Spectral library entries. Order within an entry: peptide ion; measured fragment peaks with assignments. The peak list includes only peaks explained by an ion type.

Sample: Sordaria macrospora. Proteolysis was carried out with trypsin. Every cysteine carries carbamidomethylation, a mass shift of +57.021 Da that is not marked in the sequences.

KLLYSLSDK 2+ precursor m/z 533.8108
BEGIN PEAKS
84.081 | 0.85 imm(K-NH3)
86.097 | 0.19 imm(L/I)
101.108 | 0.10 a1+
129.102 | 1.00 y1-H2O+
130.087 | 0.08 y1-NH3+
136.075 | 0.05 imm(Y)
147.113 | 0.12 y1+
201.122 | 0.02 int SL
224.176 | 0.05 b2-H2O+
225.159 | 0.07 b2-NH3+
227.175 | 0.02 int LL
242.185 | 0.06 b2+
262.141 | 0.05 y2+
337.259 | 0.05 b3-H2O+
338.243 | 0.03 b3-NH3+
346.176 | 0.03 int LYS-H2O
349.172 | 0.14 y3+
355.269 | 0.05 b3+
364.185 | 0.04 int LYS
462.255 | 0.06 y4+
525.297 | 0.06 precursor-NH3++
549.287 | 0.17 y5+
712.351 | 0.26 y6+
807.429 | 0.03 y7-H2O+
825.437 | 0.55 y7+
920.501 | 0.05 b8+
938.519 | 0.29 y8+
END PEAKS
Reliability: 99%

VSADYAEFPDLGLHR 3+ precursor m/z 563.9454
BEGIN PEAKS
120.078 | 0.26 imm(F)
131.081 | 0.03 int SA-CO
136.076 | 0.27 imm(Y)
159.076 | 0.05 int SA
159.113 | 0.17 a2+
169.097 | 0.08 b2-H2O+
175.119 | 0.12 y1+
187.107 | 0.10 b2+
201.087 | 0.08 int AE
207.112 | 0.04 int YA-CO
213.087 | 0.08 int PD
235.108 | 0.09 int YA
240.133 | 0.04 b3-H2O+
251.103 | 0.07 int DY-CO
274.103 | 0.13 int SAD
279.097 | 0.07 int DY
312.178 | 0.05 y2+
350.133 | 0.12 int ADY
364.149 | 0.08 int YAE
404.227 | 0.09 y7++
477.761 | 0.04 y8++
479.175 | 0.04 int DYAE
482.284 | 0.18 y4+
595.367 | 0.38 y5+
710.394 | 0.19 y6+
787.372 | 0.12 y14-NH3++
807.447 | 1.00 y7+
954.513 | 0.35 y8+
1065.538 | 0.04 y9-H2O+
1083.556 | 0.22 y9+
1154.590 | 0.16 y10+
END PEAKS
Reliability: 99%

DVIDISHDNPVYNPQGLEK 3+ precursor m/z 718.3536
BEGIN PEAKS
187.108 | 0.72 a2+
215.102 | 0.30 b2+
226.119 | 0.06 int PQ
276.155 | 0.05 y2+
278.114 | 0.05 int YN
283.140 | 0.03 int PQG
336.189 | 0.03 y6++
396.224 | 0.05 int PQGL
443.212 | 0.04 b4+
446.262 | 0.16 y4+
454.165 | 0.06 int SHDN
525.267 | 0.07 int PQGLE
653.361 | 0.03 y6-H2O+
671.371 | 0.72 y6+
768.382 | 0.06 y7-NH3+
785.414 | 0.30 y7+
895.408 | 0.07 b8+
948.477 | 0.83 y8+
981.457 | 0.08 a9+
991.457 | 0.07 b9-H2O+
1009.459 | 1.00 b9+
1144.598 | 0.09 y10+
1205.570 | 0.10 b11+
1373.665 | 0.05 y12+
1938.947 | 0.16 y17+
END PEAKS
Reliability: 99%

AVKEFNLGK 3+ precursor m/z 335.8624
BEGIN PEAKS
72.082 | 0.64 imm(V)
84.082 | 0.80 imm(K-NH3)
86.097 | 0.28 imm(L/I)
87.056 | 0.07 imm(N)
101.108 | 0.03 imm(K)
120.081 | 0.28 imm(F)
129.102 | 1.00 y1-H2O+
130.086 | 0.12 y1-NH3+
143.118 | 0.72 a2+
147.113 | 0.17 y1+
171.113 | 0.12 b2+
186.124 | 0.09 y2-H2O+
204.134 | 0.37 y2+
262.118 | 0.03 int FN
317.219 | 0.18 y3+
373.149 | 0.06 int EFN-H2O
391.161 | 0.03 int EFN
409.724 | 0.05 y7-NH3++
414.235 | 0.09 y4-NH3+
418.237 | 0.08 y7++
428.249 | 0.04 b4+
431.263 | 0.07 y4+
519.259 | 0.04 int KEFN
561.303 | 0.04 y5-NH3+
578.326 | 0.12 y5+
672.333 | 0.09 b6-NH3+
689.354 | 0.08 b6+
690.350 | 0.15 y6-NH3+
707.376 | 0.22 y6+
818.442 | 0.03 y7-NH3+
END PEAKS
Reliability: 99%